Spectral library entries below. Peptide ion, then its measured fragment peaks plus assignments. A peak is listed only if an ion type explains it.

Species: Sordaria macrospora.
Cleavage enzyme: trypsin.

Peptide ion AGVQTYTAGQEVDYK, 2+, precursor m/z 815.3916
mz=129.066; abundance=42; annotation=b2
mz=129.102; abundance=233; annotation=y1-18
mz=130.086; abundance=82; annotation=y1-17
mz=136.076; abundance=239; annotation=imm Y
mz=147.113; abundance=209; annotation=y1
mz=157.097; abundance=85; annotation=int. GV
mz=173.093; abundance=30; annotation=int. TA
mz=186.088; abundance=59; annotation=int. GQ
mz=200.140; abundance=63; annotation=a3
mz=202.118; abundance=27; annotation=int. QT-28
mz=212.103; abundance=188; annotation=int. QT-18
mz=228.134; abundance=631; annotation=b3
mz=230.113; abundance=166; annotation=int. QT
mz=257.124; abundance=43; annotation=int. AGQ
mz=285.154; abundance=100; annotation=int. GVQ
mz=310.176; abundance=587; annotation=y2
mz=315.129; abundance=75; annotation=int. GQE
mz=329.182; abundance=50; annotation=int. VQT
mz=356.193; abundance=178; annotation=b4
mz=358.175; abundance=48; annotation=int. TAGQ
mz=425.203; abundance=360; annotation=y3
mz=439.227; abundance=134; annotation=b5-18
mz=457.242; abundance=89; annotation=b5
mz=524.268; abundance=250; annotation=y4
mz=602.292; abundance=100; annotation=b6-18
mz=653.315; abundance=228; annotation=y5
mz=703.344; abundance=56; annotation=b7-18
mz=764.343; abundance=78; annotation=y6-17
mz=774.377; abundance=38; annotation=b8-18
mz=821.372; abundance=36; annotation=y7-17
mz=838.392; abundance=785; annotation=y7
mz=909.431; abundance=612; annotation=y8
mz=993.460; abundance=39; annotation=y9-17
mz=1010.479; abundance=999; annotation=y9
mz=1156.523; abundance=86; annotation=y10-17
mz=1173.542; abundance=503; annotation=y10
mz=1174.545; abundance=639; annotation=y10 13C
mz=1257.572; abundance=125; annotation=y11-17
mz=1274.591; abundance=235; annotation=y11
Probability: 99%

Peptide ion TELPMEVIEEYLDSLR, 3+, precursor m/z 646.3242
mz=136.076; abundance=735; annotation=imm Y
mz=175.119; abundance=215; annotation=y1
mz=203.102; abundance=177; annotation=a2
mz=229.098; abundance=121; annotation=int. PM
mz=231.097; abundance=542; annotation=b2
mz=358.140; abundance=277; annotation=int. PME
mz=375.233; abundance=663; annotation=y3
mz=490.260; abundance=809; annotation=y4
mz=603.348; abundance=559; annotation=y5
mz=701.312; abundance=208; annotation=b6
mz=766.405; abundance=999; annotation=y6
mz=895.447; abundance=243; annotation=y7
mz=1024.488; abundance=819; annotation=y8
Probability: 99%